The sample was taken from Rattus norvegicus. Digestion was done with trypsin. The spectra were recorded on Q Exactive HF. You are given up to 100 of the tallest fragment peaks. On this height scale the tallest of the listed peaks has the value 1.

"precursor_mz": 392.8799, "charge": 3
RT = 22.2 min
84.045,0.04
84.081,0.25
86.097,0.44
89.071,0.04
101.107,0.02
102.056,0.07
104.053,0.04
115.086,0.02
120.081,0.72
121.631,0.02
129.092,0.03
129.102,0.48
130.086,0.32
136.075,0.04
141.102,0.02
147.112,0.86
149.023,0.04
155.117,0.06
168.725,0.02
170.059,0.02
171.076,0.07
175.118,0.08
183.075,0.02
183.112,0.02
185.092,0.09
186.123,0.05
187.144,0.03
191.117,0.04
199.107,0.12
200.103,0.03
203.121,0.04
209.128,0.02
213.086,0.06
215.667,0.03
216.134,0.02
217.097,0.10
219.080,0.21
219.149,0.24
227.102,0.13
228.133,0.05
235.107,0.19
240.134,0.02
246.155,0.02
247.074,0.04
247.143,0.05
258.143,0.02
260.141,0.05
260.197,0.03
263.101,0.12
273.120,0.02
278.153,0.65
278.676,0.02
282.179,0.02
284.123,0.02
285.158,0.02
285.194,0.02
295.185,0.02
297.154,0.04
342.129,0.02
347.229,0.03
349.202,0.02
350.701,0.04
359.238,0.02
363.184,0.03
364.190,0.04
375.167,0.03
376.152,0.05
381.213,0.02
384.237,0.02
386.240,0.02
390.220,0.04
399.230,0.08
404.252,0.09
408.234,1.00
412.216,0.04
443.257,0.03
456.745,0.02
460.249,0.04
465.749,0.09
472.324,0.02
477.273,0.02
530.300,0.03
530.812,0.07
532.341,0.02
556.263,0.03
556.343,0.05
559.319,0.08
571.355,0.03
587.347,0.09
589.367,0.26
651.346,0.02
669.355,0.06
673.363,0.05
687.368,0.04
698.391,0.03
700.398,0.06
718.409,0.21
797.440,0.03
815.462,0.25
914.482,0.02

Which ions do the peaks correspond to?
147.112 y1 +K, 260.197 y2 +L, 347.229 y3 +S, 404.252 y4 +G, 532.341 y5 +K, 589.367 y6 +G, 295.185 y6++, 718.409 y7 +E, 815.462 y8 +P, 408.234 y8++, 465.749 y9++ +D, 247.143 b2 +VF, 129.102 y1-H2O, 130.086 y1-NH3, 386.240 y4-H2O, 571.355 y6-H2O, 700.398 y7-H2O, 350.701 y7-H2O++, 797.440 y8-H2O, 399.230 y8-H2O++, 456.745 y9-H2O++, 219.149 a2, 185.092 int. DP-CO, 186.123 int. GK, 199.107 int. PE-CO, 213.086 int. DP, 227.102 int. PE, 235.107 int. FD-CO, 240.134 int. GSL-H2O, 258.143 int. GSL, 263.101 int. FD, 284.123 int. PEG, 342.129 int. DPE, 412.216 int. PEGK, 84.045 Imm-E-H2O, 84.081 Imm-K-NH3, 86.097 Imm-L/I, 101.107 Imm-K, 102.056 Imm-E, 120.081 Imm-F

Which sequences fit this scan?
  VFDPEGKGSLK, confident

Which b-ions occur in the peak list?
b2.